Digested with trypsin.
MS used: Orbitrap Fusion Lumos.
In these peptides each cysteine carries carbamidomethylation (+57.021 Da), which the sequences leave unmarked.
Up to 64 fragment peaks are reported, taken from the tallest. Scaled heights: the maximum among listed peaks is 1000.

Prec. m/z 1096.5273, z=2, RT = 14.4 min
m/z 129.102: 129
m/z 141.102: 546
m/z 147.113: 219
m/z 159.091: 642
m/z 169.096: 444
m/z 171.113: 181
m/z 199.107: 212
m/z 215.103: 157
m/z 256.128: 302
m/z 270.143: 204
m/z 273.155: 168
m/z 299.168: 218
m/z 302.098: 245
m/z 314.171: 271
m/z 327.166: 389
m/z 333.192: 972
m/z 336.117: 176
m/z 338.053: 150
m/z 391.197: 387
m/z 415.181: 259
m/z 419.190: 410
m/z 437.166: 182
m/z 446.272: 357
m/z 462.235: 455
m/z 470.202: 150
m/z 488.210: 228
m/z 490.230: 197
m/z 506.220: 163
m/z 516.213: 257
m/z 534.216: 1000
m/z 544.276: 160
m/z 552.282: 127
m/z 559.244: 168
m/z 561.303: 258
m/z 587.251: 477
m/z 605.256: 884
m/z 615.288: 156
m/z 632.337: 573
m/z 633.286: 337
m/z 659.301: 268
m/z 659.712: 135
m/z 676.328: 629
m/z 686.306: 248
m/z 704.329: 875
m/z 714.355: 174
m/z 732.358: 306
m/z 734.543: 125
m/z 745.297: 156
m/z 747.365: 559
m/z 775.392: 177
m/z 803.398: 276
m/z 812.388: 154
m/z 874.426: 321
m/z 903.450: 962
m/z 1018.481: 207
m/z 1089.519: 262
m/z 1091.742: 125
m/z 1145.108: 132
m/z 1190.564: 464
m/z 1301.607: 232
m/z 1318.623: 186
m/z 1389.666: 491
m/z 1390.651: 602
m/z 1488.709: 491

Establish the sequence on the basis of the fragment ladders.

The precursor at m/z 1096.5273 with charge 2+ has a neutral mass of 2191.040 Da.

y series, read from the C-terminus, starting from water plus a proton (19.018):
y1 147.113: +128.095 = K
y2 333.192: +186.079 = W
y3 446.272: +113.080 = L/I
y4 561.303: +115.031 = D
y5 632.337: +71.034 = A
y6 747.365: +115.028 = D
y 903.450: +156.085 = a mass that would fit R, or G + V
y 1018.481: +115.031 = D
y 1089.519: +71.038 = A
y 1190.564: +101.045 = T
y 1318.623: +128.059 = Q
y 1389.666: +71.043 = A
Delta mass, final y ion to intact peptide (MH+): 802.38 = an unassigned stretch

b ladder, starting at 1.007 for a proton, read from the N-terminus:
b2 169.096: +168.089 = a mass that would fit A + P
b3 270.143: +101.047 = T
b4 327.166: +57.023 = G
b5 490.230: +163.064 = Y
b6 605.256: +115.026 = D
b7 704.329: +99.073 = V
b8 803.398: +99.069 = V
b9 874.426: +71.028 = A

Reading, N- to C-terminus: [168.089 Da]TGYDVVAQTAD[156.085 Da]DADLWK (unresolved stretches are given as masses). Any L could be I.

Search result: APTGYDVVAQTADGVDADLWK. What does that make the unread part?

The gap of 168.089 is AP, calculated 168.090.
The gap of 156.085 is GV, calculated 156.090.
Total: 2191.043 Da calculated, 2191.040 Da from the precursor.

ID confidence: 99%
Fragment assignments: 147.11 = y1 +K; 333.19 = y2 +W; 446.27 = y3 +L; 561.30 = y4 +D; 632.34 = y5 +A; 747.37 = y6 +D; 903.45 = y8 +GV; 1018.48 = y9 +D; 1089.52 = y10 +A; 1190.56 = y11 +T; 1318.62 = y12 +Q; 1389.67 = y13 +A; 1488.71 = y14 +V; 169.10 = b2 +AP; 270.14 = b3 +T; 327.17 = b4 +G; 490.23 = b5 +Y; 605.26 = b6 +D; 704.33 = b7 +V; 803.40 = b8 +V; 874.43 = b9 +A; 129.10 = y1-H2O; 544.28 = y4-NH3; 1301.61 = y12-NH3; 587.25 = b6-H2O; 686.31 = b7-H2O; 141.10 = a2; 299.17 = a4; 462.24 = a5; 676.33 = a7; 775.39 = a8; 171.11 = internal VA; 199.11 = internal PT; 215.10 = internal DV; 256.13 = internal PTG; 302.10 = internal DAD; 314.17 = internal DVV; 336.12 = internal GYD; 415.18 = internal DADL; 419.19 = internal PTGY; 437.17 = internal TGYD; 534.22 = internal PTGYD; 633.29 = internal PTGYDV; 159.09 = imm W